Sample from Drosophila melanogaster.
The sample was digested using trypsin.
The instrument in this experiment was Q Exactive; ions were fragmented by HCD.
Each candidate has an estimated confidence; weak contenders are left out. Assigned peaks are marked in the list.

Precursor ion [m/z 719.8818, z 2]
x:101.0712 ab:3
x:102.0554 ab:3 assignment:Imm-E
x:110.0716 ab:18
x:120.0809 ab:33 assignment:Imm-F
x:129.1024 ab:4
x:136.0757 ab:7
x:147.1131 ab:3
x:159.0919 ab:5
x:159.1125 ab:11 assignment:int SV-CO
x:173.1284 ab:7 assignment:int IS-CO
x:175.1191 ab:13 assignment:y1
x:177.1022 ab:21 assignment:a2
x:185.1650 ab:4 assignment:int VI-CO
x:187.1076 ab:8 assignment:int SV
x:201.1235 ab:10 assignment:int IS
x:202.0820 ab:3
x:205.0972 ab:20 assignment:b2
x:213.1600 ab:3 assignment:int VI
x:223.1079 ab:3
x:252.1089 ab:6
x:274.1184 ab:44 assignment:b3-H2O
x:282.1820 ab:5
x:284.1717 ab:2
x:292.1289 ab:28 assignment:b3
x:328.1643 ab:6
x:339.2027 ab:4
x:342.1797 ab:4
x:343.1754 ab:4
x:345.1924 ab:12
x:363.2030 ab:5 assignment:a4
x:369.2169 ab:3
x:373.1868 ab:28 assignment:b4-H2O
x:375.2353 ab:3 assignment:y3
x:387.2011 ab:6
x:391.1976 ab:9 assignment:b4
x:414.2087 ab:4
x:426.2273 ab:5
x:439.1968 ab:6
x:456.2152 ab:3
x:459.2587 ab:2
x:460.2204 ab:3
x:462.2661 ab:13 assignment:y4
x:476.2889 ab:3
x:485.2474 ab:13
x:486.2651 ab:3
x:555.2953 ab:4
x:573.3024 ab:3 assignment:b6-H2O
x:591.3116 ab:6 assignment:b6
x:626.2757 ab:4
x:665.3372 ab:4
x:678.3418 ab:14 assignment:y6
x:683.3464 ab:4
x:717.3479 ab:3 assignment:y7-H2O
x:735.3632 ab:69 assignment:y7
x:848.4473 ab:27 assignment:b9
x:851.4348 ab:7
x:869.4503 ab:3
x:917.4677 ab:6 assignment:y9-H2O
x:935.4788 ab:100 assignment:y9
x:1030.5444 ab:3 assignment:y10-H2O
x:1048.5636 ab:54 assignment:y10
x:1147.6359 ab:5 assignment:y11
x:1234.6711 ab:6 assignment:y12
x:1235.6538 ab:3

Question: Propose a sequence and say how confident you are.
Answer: GFSVISLGSESSLR [firm]

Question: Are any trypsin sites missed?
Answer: Missed cleavages: none.